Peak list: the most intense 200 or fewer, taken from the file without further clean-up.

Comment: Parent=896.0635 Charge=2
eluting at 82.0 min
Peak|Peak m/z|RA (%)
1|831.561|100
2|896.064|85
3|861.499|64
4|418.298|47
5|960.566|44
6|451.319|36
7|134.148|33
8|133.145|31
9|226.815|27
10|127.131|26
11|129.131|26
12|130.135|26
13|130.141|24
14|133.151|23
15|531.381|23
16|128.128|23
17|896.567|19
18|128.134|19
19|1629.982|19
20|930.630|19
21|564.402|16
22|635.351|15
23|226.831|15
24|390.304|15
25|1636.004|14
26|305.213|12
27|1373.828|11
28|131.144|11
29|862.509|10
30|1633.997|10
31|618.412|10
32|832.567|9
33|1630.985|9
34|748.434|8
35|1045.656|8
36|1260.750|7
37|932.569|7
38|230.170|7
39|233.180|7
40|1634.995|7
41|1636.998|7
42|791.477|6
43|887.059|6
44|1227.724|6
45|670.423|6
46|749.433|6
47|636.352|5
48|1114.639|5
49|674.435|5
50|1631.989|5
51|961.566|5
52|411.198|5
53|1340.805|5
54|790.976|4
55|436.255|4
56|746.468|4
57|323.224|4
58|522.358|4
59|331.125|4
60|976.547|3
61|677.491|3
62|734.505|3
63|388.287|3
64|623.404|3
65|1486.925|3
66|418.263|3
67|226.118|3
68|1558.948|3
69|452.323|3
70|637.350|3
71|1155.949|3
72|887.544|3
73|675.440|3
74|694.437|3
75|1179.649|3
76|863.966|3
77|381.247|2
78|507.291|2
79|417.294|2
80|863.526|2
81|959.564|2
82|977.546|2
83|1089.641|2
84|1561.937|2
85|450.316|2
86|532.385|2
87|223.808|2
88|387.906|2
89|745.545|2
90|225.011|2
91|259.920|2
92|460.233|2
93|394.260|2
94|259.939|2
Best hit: (tmtpro)-IISQDVPGLLK(tmtpro) (firm)
PTMs: a TMTpro tag on the N-terminus and a TMTpro tag on K11
Precursor mass error: -2.1 ppm
Cleavages seen: 10 of 10
Source protein: GTP pyrophosphokinase (Bd1570, Q6MMQ6)
Precursor neutral mass: 1790.112 Da
What each peak is: y(5) = 831.561, parent++ = 896.064, b(5) = 861.499, b(1) = 418.298, b(6) = 960.566, y(1) = 451.319, tag reporter = 134.148, tag reporter = 133.145, tag reporter = 127.131, tag reporter = 129.131, tag reporter = 130.135, tag reporter = 130.141, tag reporter = 133.151, b(2) = 531.381, tag reporter = 128.128, parent++ isotope = 896.567, tag reporter = 128.134, y(6) = 930.630, y(2) = 564.402, a(1) = 390.304, tag ion = 305.213, y(10) = 1373.828, tag reporter = 131.144, b(5) isotope = 862.509, b(3) = 618.412, y(5) isotope = 832.567, y(7) = 1045.656, y(9) = 1260.750, a(6) = 932.569, parent-H2O++ = 887.059, b(9) = 1227.724, b(8) = 1114.639, b(6) isotope = 961.566, b(10) = 1340.805, b(4) = 746.468, internal SQD = 331.125, y(3) = 677.491, y(4) = 734.505, y(1) isotope = 452.323, parent-NH3++ = 887.544, internal PGLL = 381.247, b(2) isotope = 532.385

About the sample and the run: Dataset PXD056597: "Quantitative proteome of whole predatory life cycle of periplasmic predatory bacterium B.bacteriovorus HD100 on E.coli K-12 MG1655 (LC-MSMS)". The biological material was derived from Bdellovibrio bacteriovorus HD100. Conditions of this sample: strain: HD100 and K-12 MG1655; material: cell pellet; genotype: wild type; medium: Ca/HEPES buffer. Protease: trypsin. The measurements were made on Orbitrap Fusion Lumos.